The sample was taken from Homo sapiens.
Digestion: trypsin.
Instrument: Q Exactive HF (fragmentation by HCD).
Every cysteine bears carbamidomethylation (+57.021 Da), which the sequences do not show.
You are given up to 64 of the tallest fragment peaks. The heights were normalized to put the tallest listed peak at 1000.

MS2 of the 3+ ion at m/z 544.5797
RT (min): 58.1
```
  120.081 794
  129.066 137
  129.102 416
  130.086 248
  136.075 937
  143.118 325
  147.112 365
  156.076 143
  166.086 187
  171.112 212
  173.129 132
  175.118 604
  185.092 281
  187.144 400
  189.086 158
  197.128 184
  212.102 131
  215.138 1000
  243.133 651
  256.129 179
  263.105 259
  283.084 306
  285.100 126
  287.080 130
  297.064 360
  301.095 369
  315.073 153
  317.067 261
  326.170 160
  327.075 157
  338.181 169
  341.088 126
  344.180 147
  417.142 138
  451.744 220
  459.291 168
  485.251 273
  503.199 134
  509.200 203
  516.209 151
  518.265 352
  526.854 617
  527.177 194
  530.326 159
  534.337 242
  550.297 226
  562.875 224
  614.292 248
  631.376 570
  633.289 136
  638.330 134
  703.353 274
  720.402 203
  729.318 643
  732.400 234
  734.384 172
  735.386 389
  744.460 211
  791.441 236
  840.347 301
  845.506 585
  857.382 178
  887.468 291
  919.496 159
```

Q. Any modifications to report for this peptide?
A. Yes. On the peptide: oxidation on M2.

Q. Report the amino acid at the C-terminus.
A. Arginine (R)

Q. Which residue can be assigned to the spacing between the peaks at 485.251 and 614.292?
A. With a residue mass of 129.043, glutamate (E) matches the gap of 129.041.

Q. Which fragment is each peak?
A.
imm. F 120.081
imm. Y 136.075
y1 175.118
y2 338.181
y3 485.251
b5-H2O 516.209
y4 614.292
b6 633.289
y5 729.318
y6-NH3 840.347
y6 857.382

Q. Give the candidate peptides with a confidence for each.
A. VM(+15.99)EGTVAAQDEFYR
Estimated confidence: 0.99

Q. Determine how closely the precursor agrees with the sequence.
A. The expected m/z is 544.5839, making the error -7.6 ppm.